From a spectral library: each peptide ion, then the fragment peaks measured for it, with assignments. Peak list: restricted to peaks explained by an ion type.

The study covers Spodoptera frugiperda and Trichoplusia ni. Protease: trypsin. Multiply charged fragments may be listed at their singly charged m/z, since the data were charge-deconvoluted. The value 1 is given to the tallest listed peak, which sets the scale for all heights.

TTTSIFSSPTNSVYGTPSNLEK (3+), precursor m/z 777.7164
129.1021(0.03) y1-H2O;
130.0860(0.07) y1-NH3;
136.0757(0.23) imm(Y);
171.1122(0.03) int PT-CO;
175.1056(0.04) a2;
181.0964(0.07) int PT-H2O;
185.0918(0.10) b2-H2O;
199.1075(0.03) int PT;
203.1027(0.12) b2;
276.1573(0.03) y2;
286.1388(0.04) b3-H2O;
299.1356(0.03) int PSN;
313.1506(0.08) int PTN;
373.1717(0.12) b4-H2O;
391.1830(0.03) b4;
400.1843(0.08) int SPTN;
486.2563(0.11) b5-H2O;
496.2450(0.03) y9-NH3^2;
504.2698(0.03) b5;
590.3175(0.03) y5;
687.3694(0.55) y6;
753.8773(0.03) y14^2;
788.4139(0.11) y7;
827.4257(0.11) y8-H2O;
845.4377(0.48) y8;
990.4918(0.24) y9-H2O;
1008.5032(1.00) y9;
1107.5695(0.06) y10
Match confidence: 99%

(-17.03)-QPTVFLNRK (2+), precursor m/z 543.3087
129.1022(0.02) y1-H2O;
147.1131(0.01) y1;
173.1286(0.19) int TV-CO;
181.0973(0.05) a2;
201.1232(0.03) int TV;
209.0923(0.08) b2;
282.1443(0.06) a3;
292.1289(0.02) b3-H2O;
303.2134(0.03) y2;
310.1396(0.15) b3;
381.2135(0.24) a4;
391.1977(0.08) b4-H2O;
400.2300(0.02) y3-NH3;
409.2085(0.18) b4;
417.2568(0.15) y3;
513.3158(0.03) y4-NH3;
528.2812(0.01) a5;
530.3403(0.39) y4;
534.3041(0.02) prec-H2O^2;
534.7990(0.01) prec-NH3^2;
556.2740(0.04) b5;
660.3837(0.09) y5-NH3;
677.4094(1.00) y5;
776.4775(0.15) y6;
877.5258(0.23) y7;
939.5015(0.02) b8;
1085.6113(1.00) prec
Match confidence: 99%

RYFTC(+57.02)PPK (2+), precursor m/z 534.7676
129.1020(0.01) y1-H2O;
133.0427(0.06) imm(C(cam));
147.1127(0.03) y1;
226.1542(0.02) y2-H2O;
244.1648(0.11) y2;
323.2078(0.05) y3-H2O;
341.2190(0.25) y3;
355.6570(0.02) b5-H2O^2;
501.2491(0.01) y4;
526.2556(0.05) prec-NH3^2;
550.2766(0.04) b4-H2O;
568.2870(0.10) b4;
700.3235(0.12) a5;
728.3188(0.49) b5;
825.3699(0.01) b6;
912.4249(0.01) y7;
1068.5277(1.00) prec
Match confidence: 99%

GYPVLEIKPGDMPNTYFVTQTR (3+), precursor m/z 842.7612
136.0759(0.26) imm(Y);
169.1341(0.62) int PV-CO;
175.1185(0.06) y1;
193.0981(0.40) a2;
197.1288(0.51) int PV;
212.1040(0.07) int PN;
215.1392(0.08) int LE-CO;
242.1864(0.12) int IK;
243.1350(0.33) int LE;
310.2128(0.11) int PVL;
318.1459(0.11) b3;
401.1507(0.10) int PGDM;
439.2569(0.50) int PVLE;
505.2742(0.23) y4;
552.3406(0.08) int PVLEI;
604.3405(0.52) y5;
604.8158(0.06) y10-H2O^2;
751.4099(0.97) y6;
805.3826(0.07) y14-NH3^2;
813.8882(0.22) y14^2;
877.9370(0.10) y15^2;
914.4683(0.46) y7;
998.4852(0.10) y8-NH3;
1015.5161(0.34) y8;
1129.5679(0.26) y9;
1226.6158(0.91) y10;
1357.6655(0.20) y11;
1626.7668(1.00) y14;
2110.0605(0.38) y18
Match confidence: 99%

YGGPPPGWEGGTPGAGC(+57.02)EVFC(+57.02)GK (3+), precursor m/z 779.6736
127.0866(0.02) int GP-CO;
136.0759(0.10) imm(Y);
147.1133(0.05) y1;
155.0817(0.10) int GP;
204.1346(0.09) y2;
226.1196(0.03) int PGA;
364.1631(0.16) y3;
472.2186(0.07) b5;
511.2329(0.23) y4;
572.2151(0.03) int PGAGC(+57.02)E;
610.3014(0.07) y5;
626.2969(0.02) b7;
664.3091(0.06) int PPPGWE;
739.3452(0.09) y6;
812.3647(0.03) b8;
899.3790(0.06) y7;
956.3948(0.31) y8;
972.9121(0.03) y19-H2O^2;
1027.4409(0.07) y9;
1084.4425(0.23) y10;
1138.4987(0.08) b12-H2O;
1156.5090(0.10) b12;
1181.5084(1.00) y11
Match confidence: 99%